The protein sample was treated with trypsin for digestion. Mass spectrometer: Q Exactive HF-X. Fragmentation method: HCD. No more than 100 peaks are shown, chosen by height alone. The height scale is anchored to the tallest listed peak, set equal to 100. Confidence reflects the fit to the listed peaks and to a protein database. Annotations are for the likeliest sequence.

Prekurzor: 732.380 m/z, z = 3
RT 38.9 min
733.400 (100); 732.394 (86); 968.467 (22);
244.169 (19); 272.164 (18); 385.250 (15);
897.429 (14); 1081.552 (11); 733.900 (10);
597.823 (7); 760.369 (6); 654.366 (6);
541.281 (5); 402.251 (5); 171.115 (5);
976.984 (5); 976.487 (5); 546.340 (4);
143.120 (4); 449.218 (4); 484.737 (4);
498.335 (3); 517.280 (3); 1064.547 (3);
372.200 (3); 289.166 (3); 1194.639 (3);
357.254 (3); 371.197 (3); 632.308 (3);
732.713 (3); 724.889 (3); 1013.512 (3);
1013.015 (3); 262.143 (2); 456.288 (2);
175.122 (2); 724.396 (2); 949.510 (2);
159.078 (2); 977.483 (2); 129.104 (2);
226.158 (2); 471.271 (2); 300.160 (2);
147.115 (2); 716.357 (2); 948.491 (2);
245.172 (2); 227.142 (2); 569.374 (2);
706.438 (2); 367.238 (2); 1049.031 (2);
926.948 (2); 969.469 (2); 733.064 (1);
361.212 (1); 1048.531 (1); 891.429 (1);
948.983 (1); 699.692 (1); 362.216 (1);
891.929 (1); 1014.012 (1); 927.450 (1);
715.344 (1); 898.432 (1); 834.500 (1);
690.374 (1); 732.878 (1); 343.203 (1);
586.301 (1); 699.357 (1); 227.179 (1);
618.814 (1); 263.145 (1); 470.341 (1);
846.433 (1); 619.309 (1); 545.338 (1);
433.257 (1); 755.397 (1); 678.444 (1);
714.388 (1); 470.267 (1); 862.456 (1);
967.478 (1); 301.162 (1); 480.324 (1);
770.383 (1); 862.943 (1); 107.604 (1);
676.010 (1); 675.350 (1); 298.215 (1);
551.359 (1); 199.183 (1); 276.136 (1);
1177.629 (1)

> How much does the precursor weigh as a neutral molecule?
It is 2194.118 Da, since (m/z − 1.00728) × 3 gives that value.

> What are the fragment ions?
- y2, 244.169
- a3, 272.164
- b2, 171.115
- b19++ M+1, 976.984
- b19++, 976.487
- a2, 143.120
- GEAL internal, 371.197
- y19++ M+1, 1013.512
- y19++, 1013.015
- b19++ M+2, 977.483
- y1-H2O, 129.104
- y2-H2O, 226.158
- b3, 300.160
- y1, 147.115
- y18++, 948.491
- y2 M+1, 245.172
- y2-NH3, 227.142
- y20++ M+1, 1049.031
- y20++, 1048.531
- y20+++ M+1, 699.692
- y19++ M+2, 1014.012
- y20+++, 699.357
- b12++, 618.814
- y8, 846.433
- y14++, 755.397
- b19-H2O++, 967.478
- b3 M+1, 301.162
- b13++, 675.350

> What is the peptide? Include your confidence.
VAEGDTIHRGEALTEGSIDPK - very strong